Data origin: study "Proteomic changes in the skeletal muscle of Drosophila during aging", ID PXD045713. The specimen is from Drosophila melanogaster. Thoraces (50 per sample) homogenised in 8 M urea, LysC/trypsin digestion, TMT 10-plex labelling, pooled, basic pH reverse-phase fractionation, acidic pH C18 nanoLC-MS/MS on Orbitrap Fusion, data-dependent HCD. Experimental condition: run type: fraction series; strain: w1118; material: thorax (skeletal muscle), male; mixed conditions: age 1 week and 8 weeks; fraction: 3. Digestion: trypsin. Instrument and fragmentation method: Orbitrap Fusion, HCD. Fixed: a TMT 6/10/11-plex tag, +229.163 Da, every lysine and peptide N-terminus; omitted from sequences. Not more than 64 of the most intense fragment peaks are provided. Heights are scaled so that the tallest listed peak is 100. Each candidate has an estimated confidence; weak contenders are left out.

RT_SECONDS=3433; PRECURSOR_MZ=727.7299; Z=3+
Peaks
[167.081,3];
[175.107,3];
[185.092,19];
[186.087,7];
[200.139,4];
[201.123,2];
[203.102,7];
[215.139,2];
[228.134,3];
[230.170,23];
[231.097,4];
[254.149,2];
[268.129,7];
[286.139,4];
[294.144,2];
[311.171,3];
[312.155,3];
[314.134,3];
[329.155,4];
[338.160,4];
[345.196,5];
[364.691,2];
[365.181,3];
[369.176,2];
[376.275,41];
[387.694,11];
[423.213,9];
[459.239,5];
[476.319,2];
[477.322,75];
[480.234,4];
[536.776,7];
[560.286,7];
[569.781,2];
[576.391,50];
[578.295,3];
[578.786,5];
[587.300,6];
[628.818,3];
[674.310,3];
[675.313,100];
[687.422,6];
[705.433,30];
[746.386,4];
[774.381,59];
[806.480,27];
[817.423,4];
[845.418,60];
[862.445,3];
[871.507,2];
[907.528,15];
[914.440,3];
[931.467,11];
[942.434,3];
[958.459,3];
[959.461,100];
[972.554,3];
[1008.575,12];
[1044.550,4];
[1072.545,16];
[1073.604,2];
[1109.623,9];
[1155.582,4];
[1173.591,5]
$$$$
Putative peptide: DNTDVANITTTTEVTK
Match probability: 90%
Not ruled out: -
Chemical formula: C86[13C]8H159N21[15N]2O35
Calculated mass: 2180.1578 Da
Error: +4.6 ppm
Backbone bonds with an ion: 15 of 15
Protein: SAXO downstream of blistered (Sdb, A1Z9M5)
Location: 496-511
Organism: Drosophila melanogaster
Residues whose order the peaks leave open: none
Identified fragments:
175.107 internal TT-28
185.092 internal TT-18
186.087 internal AN
200.139 internal NI-28
201.123 internal VT
203.102 internal TT
215.139 internal IT
228.134 internal NI
230.170 tag ion
231.097 internal TE
286.139 internal DVA
345.196 b1
376.275 y1
459.239 b2
477.322 y2
560.286 b3
576.391 y3
675.313 b4
687.422 y4-18
705.433 y4
746.386 a5
774.381 b5
806.480 y5
817.423 a6
845.418 b6
907.528 y6
931.467 a7
942.434 b7-17
959.461 b7
1008.575 y7
1044.550 a8
1072.545 b8
1109.623 y8
1155.582 b9-18
1173.591 b9